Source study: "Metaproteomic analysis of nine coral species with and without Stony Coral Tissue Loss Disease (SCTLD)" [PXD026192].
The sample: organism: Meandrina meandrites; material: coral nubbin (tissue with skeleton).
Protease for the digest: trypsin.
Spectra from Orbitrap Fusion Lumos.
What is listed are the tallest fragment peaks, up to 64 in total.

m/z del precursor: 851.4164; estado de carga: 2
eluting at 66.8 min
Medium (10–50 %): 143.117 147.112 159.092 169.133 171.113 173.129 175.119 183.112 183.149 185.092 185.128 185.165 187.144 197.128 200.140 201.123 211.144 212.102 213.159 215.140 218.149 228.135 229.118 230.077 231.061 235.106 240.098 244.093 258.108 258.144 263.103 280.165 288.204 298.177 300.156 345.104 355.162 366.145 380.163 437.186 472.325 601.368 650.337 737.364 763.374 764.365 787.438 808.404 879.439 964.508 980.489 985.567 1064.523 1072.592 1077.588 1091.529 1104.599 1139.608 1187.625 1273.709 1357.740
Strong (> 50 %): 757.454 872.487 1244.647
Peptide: DDNLGDSLDGVEALIR (99%)
Modifications: none; Elemental formula: C70H116N20O29; Monoisotopic mass: 1700.8217 Da; Precursor error: -2.0 ppm; Backbone bonds with an ion: 12 of 15; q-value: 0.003; Cleavage: one end was not made by the enzyme; Order not shown by the fragments: G10-V11, A13-L14
Peak assignments:
- 175.119: y1
- 231.061: b2
- 288.204: y2
- 300.156: int(VEA)
- 345.104: b3
- 472.325: y4
- 601.368: y5
- 757.454: y7
- 872.487: y8
- 985.567: y9
- 1072.592: y10
- 1187.625: y11
- 1244.647: y12
- 1357.740: y13